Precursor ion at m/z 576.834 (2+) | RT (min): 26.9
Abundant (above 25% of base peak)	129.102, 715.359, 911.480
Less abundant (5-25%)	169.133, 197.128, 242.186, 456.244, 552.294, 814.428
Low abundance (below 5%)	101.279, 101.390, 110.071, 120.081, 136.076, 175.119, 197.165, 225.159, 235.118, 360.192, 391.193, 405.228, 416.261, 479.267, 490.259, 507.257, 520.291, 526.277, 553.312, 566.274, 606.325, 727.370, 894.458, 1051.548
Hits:
* LKPVYFVMR (prob. 0.99)
PTMs: none | Formula: C56H89N13O11S | Calculated mass: 1151.6525 Da | Backbone bonds with an ion: 7 of 8 | Protein: site-specific DNA-methyltransferase (adenine-specific) (Amuc_1521, B2ULF5) | Position in protein: 595-603 | Protein's organism: Akkermansia muciniphila | Precursor neutral mass: 1151.653 Da
Interpreted peaks: 175.119 y(1); 405.228 y(3); 552.294 y(4); 715.359 y(5); 814.428 y(6); 911.480 y(7); 456.244 y(7) 2+; 520.291 y(8) 2+; 242.186 b(2); 894.458 y(7)-NH3; 225.159 b(2)-NH3; 169.133 int PV-CO; 197.128 int PV; 360.192 int PVY; 507.257 int PVYF; 606.325 int PVYFV; 120.081 F immonium; 136.076 Y immonium

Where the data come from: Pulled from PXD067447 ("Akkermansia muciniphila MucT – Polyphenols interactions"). This one is from Akkermansia muciniphila ATCC BAA-835. Conditions of this sample: strain: MucT (ATCC BAA-835); material: cells; medium: basal medium; treatment: vehicle control; time: 21 h. The digest was prepared with trypsin. Acquired on Orbitrap Exploris 480 with HCD.